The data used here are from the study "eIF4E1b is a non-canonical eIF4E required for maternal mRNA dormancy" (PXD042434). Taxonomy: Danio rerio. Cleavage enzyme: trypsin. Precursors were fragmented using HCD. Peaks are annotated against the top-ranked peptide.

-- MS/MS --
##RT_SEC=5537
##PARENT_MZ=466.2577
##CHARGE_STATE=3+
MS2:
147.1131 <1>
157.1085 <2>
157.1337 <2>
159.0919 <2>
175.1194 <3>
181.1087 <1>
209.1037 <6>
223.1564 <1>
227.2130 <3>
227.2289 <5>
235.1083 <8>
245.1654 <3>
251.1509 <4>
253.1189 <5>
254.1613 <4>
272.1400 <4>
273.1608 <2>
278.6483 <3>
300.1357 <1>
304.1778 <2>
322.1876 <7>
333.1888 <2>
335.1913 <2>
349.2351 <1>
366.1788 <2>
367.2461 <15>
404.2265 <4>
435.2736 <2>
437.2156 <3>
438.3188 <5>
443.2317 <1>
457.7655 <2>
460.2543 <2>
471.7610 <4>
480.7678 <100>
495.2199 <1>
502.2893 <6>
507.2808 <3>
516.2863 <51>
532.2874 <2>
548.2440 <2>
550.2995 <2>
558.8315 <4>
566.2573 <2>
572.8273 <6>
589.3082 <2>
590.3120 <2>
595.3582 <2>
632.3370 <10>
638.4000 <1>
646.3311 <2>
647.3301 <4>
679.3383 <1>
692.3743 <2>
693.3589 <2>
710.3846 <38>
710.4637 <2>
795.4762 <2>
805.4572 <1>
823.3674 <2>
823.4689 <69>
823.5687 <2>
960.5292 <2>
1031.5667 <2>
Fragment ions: 253.12 [y2], 254.16 [b2], 367.25 [b3], 595.36 [b5], 710.38 [b6], 823.47 [b7], 960.53 [b8], 480.77 [b8++], 1031.57 [b9], 516.29 [b9++], 572.83 [b10++], 235.11 [y2-H2O], 278.65 [y5-H2O++], 335.19 [y6-H2O++], 349.24 [b3-H2O], 175.12 [b3-H2O++], 692.37 [b6-H2O], 693.36 [b6-NH3], 805.46 [b7-H2O], 471.76 [b8-H2O++], 507.28 [b9-H2O++], 795.48 [a7], 460.25 [precursor-H2O+++], 181.11 [internal HA-CO], 209.10 [internal HA], 223.16 [internal LH-CO], 251.15 [internal LH], 322.19 [internal LHA], 366.18 [internal DLH], 435.27 [internal LHAL], 437.22 [internal DLHA], 495.22 [internal EDLH]
Proposed peptide: RPLVEDLHALFS
How sure: confident
Mods: none
Formula: C64H101N17O18
Theoretical neutral mass: 1395.7510 Da
Mass error: +0.2 ppm
Share of listed intensity explained: 80%
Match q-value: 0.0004
Source protein: Wilms tumor protein homolog (42sp43, A0A8M1NDU3)
Location: 306-317
Cleavage: one end was not made by the enzyme
Stretches of unproven order: R1-P2, V4-E5, F11-S12